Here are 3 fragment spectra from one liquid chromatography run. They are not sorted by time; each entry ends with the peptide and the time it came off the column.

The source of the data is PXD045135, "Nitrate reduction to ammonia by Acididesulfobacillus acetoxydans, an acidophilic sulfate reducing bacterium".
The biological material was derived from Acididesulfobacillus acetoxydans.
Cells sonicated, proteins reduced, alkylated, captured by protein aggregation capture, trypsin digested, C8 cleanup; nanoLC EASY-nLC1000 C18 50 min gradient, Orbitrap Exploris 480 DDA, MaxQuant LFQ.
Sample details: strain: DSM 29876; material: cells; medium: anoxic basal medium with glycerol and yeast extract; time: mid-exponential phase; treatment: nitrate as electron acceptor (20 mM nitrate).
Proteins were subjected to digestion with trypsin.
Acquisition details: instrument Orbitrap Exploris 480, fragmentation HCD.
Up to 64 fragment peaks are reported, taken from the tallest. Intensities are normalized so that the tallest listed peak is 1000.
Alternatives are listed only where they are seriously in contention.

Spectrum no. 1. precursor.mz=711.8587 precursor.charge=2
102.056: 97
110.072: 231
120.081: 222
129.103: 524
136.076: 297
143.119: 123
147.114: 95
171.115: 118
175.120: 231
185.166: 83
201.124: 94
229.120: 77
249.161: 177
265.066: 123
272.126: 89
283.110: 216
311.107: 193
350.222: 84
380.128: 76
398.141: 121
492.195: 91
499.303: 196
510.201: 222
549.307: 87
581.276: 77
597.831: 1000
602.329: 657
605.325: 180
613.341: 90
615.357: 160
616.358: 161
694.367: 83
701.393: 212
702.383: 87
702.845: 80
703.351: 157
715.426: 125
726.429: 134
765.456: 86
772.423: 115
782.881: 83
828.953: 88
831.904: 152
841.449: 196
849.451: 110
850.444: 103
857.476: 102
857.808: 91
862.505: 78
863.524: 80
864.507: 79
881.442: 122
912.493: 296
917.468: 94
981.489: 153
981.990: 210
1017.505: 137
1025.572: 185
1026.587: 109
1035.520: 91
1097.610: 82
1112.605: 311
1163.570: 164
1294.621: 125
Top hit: M(ox)YSLADLNPVQR
Reliability: firm
Marked peaks: 136.076 = immonium Y, 175.120 = y1, 283.110 = a2, 311.107 = b2, 380.128 = b3-H2O, 398.141 = b3, 499.303 = y4, 613.341 = y5, 702.845 = parent-H2O++, 703.351 = parent-NH3++, 726.429 = y6, 841.449 = y7, 912.493 = y8, 1025.572 = y9, 1112.605 = y10
RT (min): 27.4

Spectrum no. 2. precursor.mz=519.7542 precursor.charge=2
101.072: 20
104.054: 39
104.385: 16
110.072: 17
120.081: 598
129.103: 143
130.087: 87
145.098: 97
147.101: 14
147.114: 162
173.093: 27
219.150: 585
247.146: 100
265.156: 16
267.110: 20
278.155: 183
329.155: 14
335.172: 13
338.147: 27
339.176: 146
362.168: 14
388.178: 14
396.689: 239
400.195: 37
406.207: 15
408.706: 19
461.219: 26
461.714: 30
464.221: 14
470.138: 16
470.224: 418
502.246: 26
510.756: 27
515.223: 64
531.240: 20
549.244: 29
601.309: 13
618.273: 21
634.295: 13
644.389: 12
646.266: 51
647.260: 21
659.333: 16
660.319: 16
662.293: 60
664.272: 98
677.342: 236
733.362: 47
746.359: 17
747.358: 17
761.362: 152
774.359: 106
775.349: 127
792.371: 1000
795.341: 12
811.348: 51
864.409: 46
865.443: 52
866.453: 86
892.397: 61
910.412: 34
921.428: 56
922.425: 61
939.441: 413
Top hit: VFN(deam)GRGEMK
Reliability: good
Marked peaks: 104.054 = immonium M, 120.081 = immonium F, 129.103 = y1-H2O, 130.087 = y1-NH3, 147.114 = y1, 219.150 = a2, 247.146 = b2, 278.155 = y2, 339.176 = y6++, 388.178 = y7-NH3++, 396.689 = y7++, 400.195 = int. GRGE, 461.219 = y8-H2O++, 461.714 = y8-NH3++, 464.221 = y4, 470.224 = y8++, 510.756 = parent-H2O++, 659.333 = y6-H2O, 660.319 = y6-NH3, 677.342 = y6, 733.362 = a7, 761.362 = b7, 774.359 = y7-H2O, 775.349 = y7-NH3, 792.371 = y7, 864.409 = a8, 892.397 = b8, 921.428 = y8-H2O, 922.425 = y8-H2O isotope, 939.441 = y8
RT (min): 9.0

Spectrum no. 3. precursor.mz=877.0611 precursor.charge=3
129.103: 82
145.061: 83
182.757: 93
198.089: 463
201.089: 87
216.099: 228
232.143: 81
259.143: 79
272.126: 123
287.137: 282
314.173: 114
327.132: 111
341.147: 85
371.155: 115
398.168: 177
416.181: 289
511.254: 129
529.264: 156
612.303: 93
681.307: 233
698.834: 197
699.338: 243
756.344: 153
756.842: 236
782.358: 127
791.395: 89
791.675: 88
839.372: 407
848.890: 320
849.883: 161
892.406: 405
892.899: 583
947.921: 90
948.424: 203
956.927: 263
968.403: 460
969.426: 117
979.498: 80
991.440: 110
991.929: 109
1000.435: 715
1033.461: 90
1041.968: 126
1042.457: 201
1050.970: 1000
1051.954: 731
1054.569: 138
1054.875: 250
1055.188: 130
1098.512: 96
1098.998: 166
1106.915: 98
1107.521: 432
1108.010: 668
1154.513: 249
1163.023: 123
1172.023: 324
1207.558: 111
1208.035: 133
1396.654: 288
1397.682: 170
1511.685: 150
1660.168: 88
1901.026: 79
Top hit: GSAAELTSESGQN(deam)GGKSVEGTGSSSMGR
Reliability: firm
Marked peaks: 145.061 = b2, 198.089 = b3-H2O, 201.089 = int. AE, 216.099 = b3, 232.143 = y2, 259.143 = a4, 272.126 = int. AAE, 287.137 = b4, 314.173 = int. AEL, 341.147 = y7++, 398.168 = b5-H2O, 416.181 = b5, 511.254 = b6-H2O, 529.264 = b6, 612.303 = b7-H2O, 681.307 = y7, 698.834 = y15++, 699.338 = b8-H2O, 756.344 = y16++, 756.842 = y16++ isotope, 782.358 = y8, 839.372 = y9, 848.890 = y18++, 892.406 = y19++, 947.921 = y20-H2O++, 948.424 = y20-NH3++, 956.927 = y20++, 968.403 = y10, 991.440 = y21-H2O++, 991.929 = y21-NH3++, 1000.435 = y21++, 1041.968 = y22-H2O++, 1042.457 = y22-NH3++, 1050.970 = y22++, 1098.512 = y23-H2O++, 1098.998 = y23-NH3++, 1107.521 = y23++, 1154.513 = y12, 1163.023 = y24-H2O++, 1172.023 = y24++, 1207.558 = y25++, 1396.654 = y15, 1511.685 = y16
RT (min): 12.6